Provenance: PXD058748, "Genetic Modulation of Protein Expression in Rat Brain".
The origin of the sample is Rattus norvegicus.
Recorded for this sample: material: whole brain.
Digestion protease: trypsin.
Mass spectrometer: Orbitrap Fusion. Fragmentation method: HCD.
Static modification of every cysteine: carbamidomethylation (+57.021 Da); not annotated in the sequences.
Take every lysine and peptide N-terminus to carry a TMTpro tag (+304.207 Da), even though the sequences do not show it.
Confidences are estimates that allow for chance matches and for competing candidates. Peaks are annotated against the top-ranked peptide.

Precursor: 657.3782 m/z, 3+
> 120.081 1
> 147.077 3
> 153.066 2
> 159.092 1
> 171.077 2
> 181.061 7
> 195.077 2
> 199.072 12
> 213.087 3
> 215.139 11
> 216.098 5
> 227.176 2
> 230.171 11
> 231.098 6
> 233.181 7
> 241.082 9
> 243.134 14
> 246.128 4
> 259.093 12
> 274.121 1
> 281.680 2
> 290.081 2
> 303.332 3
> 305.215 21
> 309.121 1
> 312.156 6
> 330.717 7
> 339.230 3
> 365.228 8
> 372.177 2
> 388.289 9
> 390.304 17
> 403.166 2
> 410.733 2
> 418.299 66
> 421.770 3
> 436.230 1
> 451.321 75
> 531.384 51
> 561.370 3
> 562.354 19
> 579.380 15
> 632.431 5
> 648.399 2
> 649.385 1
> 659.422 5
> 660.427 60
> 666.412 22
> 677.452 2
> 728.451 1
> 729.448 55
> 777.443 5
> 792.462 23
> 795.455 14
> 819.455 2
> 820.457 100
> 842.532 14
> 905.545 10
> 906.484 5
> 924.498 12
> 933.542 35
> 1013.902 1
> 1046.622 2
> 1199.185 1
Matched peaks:
451.321 y1
579.380 y2
666.412 y3
795.455 y4
924.498 y5
418.299 b1
531.384 b2
660.427 b3
820.457 b4
933.542 b5
1046.622 b6
561.370 y2-18
562.354 y2-17
281.680 y2-17^2
648.399 y3-18
649.385 y3-17
777.443 y4-18
906.484 y5-18
390.304 a1
632.431 a3
792.462 a4
905.545 a5
215.139 int IE-28
216.098 int SQ
227.176 int II
231.098 int EE-28
241.082 int EE-18
243.134 int IE
246.128 int CI-28
259.093 int EE
274.121 int CI
290.081 int EC
372.177 int IEE
403.166 int IEC
305.215 intact tag
What it could be:
1. IIECIIEESQK [0.99]
Molecular formula: C74[13C]14H150N16[15N]4O27S; Explained intensity: 78%; Bonds covered: 10 of 10; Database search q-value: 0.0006; From protein: WD repeat-containing protein 44 (Wdr44, Q9R037); Protein positions: 53-63; Protein's organism: Rattus norvegicus; Neutral mass: 1969.113 Da